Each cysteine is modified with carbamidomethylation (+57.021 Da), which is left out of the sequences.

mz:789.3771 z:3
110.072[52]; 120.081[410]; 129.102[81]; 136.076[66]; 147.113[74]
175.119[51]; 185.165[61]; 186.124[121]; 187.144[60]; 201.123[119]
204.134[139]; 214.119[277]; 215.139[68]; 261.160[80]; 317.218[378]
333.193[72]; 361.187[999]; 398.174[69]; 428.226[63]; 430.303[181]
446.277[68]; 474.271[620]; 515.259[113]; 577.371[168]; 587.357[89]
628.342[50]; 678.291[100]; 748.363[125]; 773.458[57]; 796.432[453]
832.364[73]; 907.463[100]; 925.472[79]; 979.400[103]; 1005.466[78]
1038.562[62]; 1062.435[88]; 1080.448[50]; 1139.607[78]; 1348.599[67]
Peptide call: YPGVM[Oxidation]NPGM[Oxidation]TFTIEPAISHGSK, 98%
Modified residues: oxidation on M5 and oxidation on M9
Elemental formula: C104H160N26O33S2
Calculated mass: 2365.1083 Da
Mass error: +0.5 ppm
Explained intensity: 35%
Fragment assignments: 147.113: y1 | 428.226: y4 | 515.259: y5 | 628.342: y6 | 796.432: y8 | 925.472: y9 | 1038.562: y10 | 1139.607: y11 | 678.291: b6 | 832.364: b8 | 979.400: b9 | 1080.448: b10 | 129.102: y1-H2O | 907.463: y9-H2O | 1062.435: b10-H2O | 110.072: imm. H | 120.081: imm. F | 136.076: imm. Y

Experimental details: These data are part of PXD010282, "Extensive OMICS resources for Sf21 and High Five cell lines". Organisms in this study: Spodoptera frugiperda and Trichoplusia ni. Recorded for this sample: strain: Sf21; material: cells; extract: tryptic peptides, high pH reversed-phase prefractionated; method: MaxQuant Andromeda peak list, HCD FTMS. The proteins were cleaved with trypsin. Processing: isotope clusters collapsed and converted to charge 1; other peaks left as measured.